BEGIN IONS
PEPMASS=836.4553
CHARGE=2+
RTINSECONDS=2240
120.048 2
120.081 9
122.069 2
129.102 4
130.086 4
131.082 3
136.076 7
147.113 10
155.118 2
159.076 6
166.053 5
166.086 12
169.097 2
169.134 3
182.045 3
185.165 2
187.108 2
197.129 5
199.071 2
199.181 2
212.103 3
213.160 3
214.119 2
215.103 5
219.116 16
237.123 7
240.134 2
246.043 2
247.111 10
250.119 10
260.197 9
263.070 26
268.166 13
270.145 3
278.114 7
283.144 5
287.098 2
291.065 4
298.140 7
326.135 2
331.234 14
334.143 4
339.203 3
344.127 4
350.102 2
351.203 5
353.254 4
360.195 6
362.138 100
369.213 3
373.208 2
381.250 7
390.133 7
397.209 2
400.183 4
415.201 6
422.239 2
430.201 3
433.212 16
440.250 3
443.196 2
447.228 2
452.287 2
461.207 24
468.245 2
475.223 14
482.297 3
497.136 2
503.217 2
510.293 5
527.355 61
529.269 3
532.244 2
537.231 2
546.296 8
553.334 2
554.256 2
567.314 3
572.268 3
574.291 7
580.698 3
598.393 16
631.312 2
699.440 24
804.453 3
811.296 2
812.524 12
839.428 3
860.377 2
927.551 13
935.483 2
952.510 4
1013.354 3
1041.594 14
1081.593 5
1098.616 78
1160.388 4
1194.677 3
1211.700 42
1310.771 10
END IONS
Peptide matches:
1. VDM[Oxidation]VLGNDITAPVAIK (near certain)
Formula: C73H126N18O24S
Theoretical neutral mass: 1670.8913 Da
Precursor error: +2.8 ppm
Matched intensity: 78%
Backbone bonds with an ion: 13 of 15
Observed mass: 1670.896 Da
Order not fixed by the main ion series: V1-D2, P12-V13
Fragment annotation: y1-H2O = 129.102 | y1-NH3 = 130.086 | y1 = 147.113 | AP internal = 169.097 | PV-CO internal = 169.134 | VL-CO internal = 185.165 | a2 = 187.108 | PV internal = 197.129 | VL internal = 213.160 | b2 = 215.103 | M[Oxidation]V-CO internal = 219.116 | M[Oxidation]V internal = 247.111 | y2 = 260.197 | DM[Oxidation] internal = 263.070 | APV internal = 268.166 | TAP internal = 270.145 | GND internal = 287.098 | b3-CH4SO = 298.140 | y3 = 331.234 | a3 = 334.143 | APVA internal = 339.203 | b3-H2O = 344.127 | M[Oxidation]VL internal = 360.195 | b3 = 362.138 | TAPV internal = 369.213 | PVAI internal = 381.250 | b4-CH4SO = 397.209 | LGND internal = 400.183 | a4 = 433.212 | b4-H2O = 443.196 | b4 = 461.207 | DM[Oxidation]VL internal = 475.223 | b5-CH4SO = 510.293 | y5 = 527.355 | a5 = 546.296 | b6-CH4SO = 567.314 | b5 = 574.291 | y6 = 598.393 | b6 = 631.312 | y7 = 699.440 | precursor-CH4SO++ = 804.453 | y8 = 812.524 | b8 = 860.377 | y9 = 927.551 | y10 = 1041.594 | y11-NH3 = 1081.593 | y11 = 1098.616 | y12-NH3 = 1194.677 | y12 = 1211.700 | y13 = 1310.771

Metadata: Proteolysis was carried out with trypsin. Spectra were acquired by HCD fragmentation; the instrument was Q Exactive.